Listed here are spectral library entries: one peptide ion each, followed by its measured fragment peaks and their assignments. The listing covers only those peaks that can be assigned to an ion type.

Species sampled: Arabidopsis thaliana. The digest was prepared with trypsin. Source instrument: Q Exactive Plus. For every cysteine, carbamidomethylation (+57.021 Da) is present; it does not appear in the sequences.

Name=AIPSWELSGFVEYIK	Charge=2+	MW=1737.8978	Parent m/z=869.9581
|Product m/z|Intensity|annotation|
|-----|-----|-----|
|120.0800|15|imm(F)|
|129.1024|22|y1-H2O|
|130.0862|16|y1-NH3|
|136.0753|37|imm(Y)|
|147.1118|41|y1|
|157.0969|43|int. PS-CO|
|157.1323|80|a2|
|159.0916|82|imm(W)|
|167.0800|10|int. PS-H2O|
|185.0926|68|int. PS|
|185.1281|39|b2|
|246.1218|11|int. SW-CO|
|260.1958|26|y2|
|274.1200|18|int. SW|
|316.1297|27|int. WE|
|353.1595|41|int. PSW-H2O|
|371.1714|26|int. PSW|
|423.2572|31|y3|
|500.2093|72|int. PSWE|
|552.3012|29|y4|
|613.2947|27|int. PSWEL|
|651.3756|16|y5|
|777.8898|42|y13++|
|798.4413|11|y6|
|855.4637|51|y7|
|942.4967|100|y8|
|1055.5819|66|y9|
|1184.6082|45|y10|
|1370.6993|32|y11|
|1457.7178|24|y12|
|1554.8102|18|y13|
Conf.: high, 99%

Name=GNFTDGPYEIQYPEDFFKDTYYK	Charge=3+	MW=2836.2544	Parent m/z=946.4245
|Product m/z|Intensity|annotation|
|-----|-----|-----|
|101.0704|13|imm(Q)|
|120.0798|100|imm(F)|
|129.1021|33|y1-H2O|
|130.0858|13|y1-NH3|
|136.0751|56|imm(Y)|
|147.1113|26|y1|
|155.0433|14|b2-NH3|
|155.0800|5|int. GP|
|172.0705|59|b2|
|199.1073|5|int. PE-CO|
|221.1279|5|int. FT-CO|
|227.1009|5|int. PE|
|233.1267|4|int. PY-CO|
|237.1209|5|y3++|
|242.1492|17|int. IQ|
|249.1194|6|int. FT|
|261.1210|6|int. PY|
|265.1168|6|int. TY|
|302.1107|4|b3-NH3|
|310.1734|16|y2|
|318.1431|6|int. GPY|
|319.1367|20|b3|
|371.1895|4|int. EIQ|
|390.1622|15|int. PYE|
|403.1542|6|b4-NH3|
|420.1841|11|b4|
|574.2849|6|y4|
|689.3159|10|y5|
|726.8317|12|y11++|
|1143.5071|5|y18-NH3++|
|1452.6627|42|y11|
|1615.7291|6|y12|
|1726.7319|5|b15|
Conf.: high, 99%

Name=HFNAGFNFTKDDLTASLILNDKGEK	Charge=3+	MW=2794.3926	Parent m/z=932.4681
|Product m/z|Intensity|annotation|
|-----|-----|-----|
|110.0706|100|imm(H)|
|120.0797|28|imm(F)|
|129.1021|44|y1-H2O|
|130.0862|10|y1-NH3|
|147.1116|18|y1|
|257.1368|51|a2|
|285.1339|83|b2|
|333.1730|22|y3|
|381.1612|17|b3-H2O|
|399.1753|13|b3|
|461.2647|34|y4|
|470.2070|16|b4|
|527.2347|11|b5|
|576.3002|8|y5|
|640.2891|12|b11++|
|674.3022|22|b6|
|690.3286|30|y6|
|697.8070|17|b12++|
|788.3408|20|b7|
|803.4232|45|y7|
|840.3768|7|b15++|
|916.5069|41|y8|
|926.8036|12|precursor-NH3+++|
|935.3975|23|b8|
|1018.4634|11|b9-H2O|
|1029.5947|20|y9|
|1036.4476|17|b9|
|1116.6356|29|y10|
|1164.5532|7|b10|
|1187.6680|25|y11|
|1288.6892|32|y12|
|1329.6564|9|y24++|
|1401.7725|7|y13|
Conf.: high, 99%

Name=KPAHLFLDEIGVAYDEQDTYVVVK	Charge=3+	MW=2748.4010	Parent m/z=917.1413
|Product m/z|Intensity|annotation|
|-----|-----|-----|
|120.0797|15|imm(F)|
|129.1021|59|y1-H2O|
|130.0859|21|y1-NH3|
|136.0751|63|imm(Y)|
|147.1116|49|y1|
|157.0965|14|int. GV|
|173.1269|16|y3++|
|207.1125|26|int. AY-CO|
|228.1336|14|int. GVA|
|235.1078|12|int. AY|
|245.0742|24|int. DE|
|246.1807|47|y2|
|279.0976|17|int. YD|
|345.2483|53|y3|
|350.1311|16|int. AYD|
|358.1606|12|int. LDE|
|444.3142|27|y4|
|461.7622|15|b8++|
|526.2824|38|b9++|
|547.3425|13|b5|
|582.8256|21|b10++|
|607.3720|18|y5|
|611.3384|100|b11++|
|660.8725|65|b12++|
|696.3915|40|b13++|
|708.4171|25|y6|
|823.4458|36|y7|
|922.5157|18|b8|
|951.5117|30|y8|
|1051.5574|46|b9|
|1080.5431|37|y9|
|1164.6344|29|b10|
|1195.5840|75|y10|
|1221.6501|56|b11|
|1320.7368|33|b12|
|1358.6411|70|y11|
|1391.7811|23|b13|
|1429.6666|50|y12|
|1585.7881|11|y14|
Conf.: high, 99%

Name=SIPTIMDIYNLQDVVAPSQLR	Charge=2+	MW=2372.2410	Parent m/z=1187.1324
|Product m/z|Intensity|annotation|
|-----|-----|-----|
|136.0755|6|imm(Y)|
|171.1115|7|int. VA|
|173.1273|13|a2|
|175.1189|15|y1|
|181.0975|22|int. PT-H2O|
|199.1081|18|int. PT|
|201.1219|9|b2|
|215.1397|4|int. TI|
|288.2012|4|y2|
|294.1823|24|int. IPT-H2O|
|312.1893|21|int. IPT|
|360.1551|5|int. IMD|
|381.2129|15|b4-H2O|
|399.2226|7|b4|
|443.2336|10|int. PTIM|
|494.3015|14|b5-H2O|
|503.2902|3|y4|
|558.2603|45|int. PTIMD|
|583.3216|5|y5-NH3|
|600.3503|100|y5|
|625.3411|6|b6-H2O|
|643.3428|5|b6|
|671.3816|80|y6|
|740.3707|11|b7-H2O|
|758.3639|4|b7|
|770.4540|30|y7|
|853.4489|6|b8-H2O|
|869.5181|19|y8|
|984.5602|20|y9|
|1112.6088|31|y10|
|1225.6787|16|y11|
|1339.7455|23|y12|
|1502.7694|33|y13|
|1615.8707|11|y14|
|1730.9191|13|y15|
|1861.9553|12|y16|
Conf.: high, 99%

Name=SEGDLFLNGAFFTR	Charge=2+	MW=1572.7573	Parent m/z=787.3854
|Product m/z|Intensity|annotation|
|-----|-----|-----|
|102.0548|7|imm(E)|
|120.0799|36|imm(F)|
|175.1187|25|y1|
|189.0851|49|a2|
|201.1215|12|int. DL-CO|
|217.0799|75|b2|
|229.1177|8|int. DL|
|233.1646|16|int. LF-CO|
|256.0921|6|b3-H2O|
|261.1576|17|int. LF|
|274.1018|19|b3|
|276.1671|13|y2|
|284.0869|9|int. EGD-H2O|
|286.1374|23|int. GDL|
|302.0959|15|int. EGD|
|371.1162|31|b4-H2O|
|389.1273|78|b4|
|423.2337|22|y3|
|474.2176|26|a5|
|484.1970|31|b5-H2O|
|502.2109|23|b5|
|570.3004|26|y4|
|631.2726|19|b6-H2O|
|641.3354|13|y5|
|649.2781|13|b6|
|698.3668|73|y6|
|795.3802|9|y7-NH3|
|812.3975|97|y7|
|908.4589|10|y8-NH3|
|925.4915|100|y8|
|1055.5164|8|y9-NH3|
|1072.5707|80|y9|
|1185.6523|17|y10|
|1357.7001|15|y12|
Conf.: high, 99%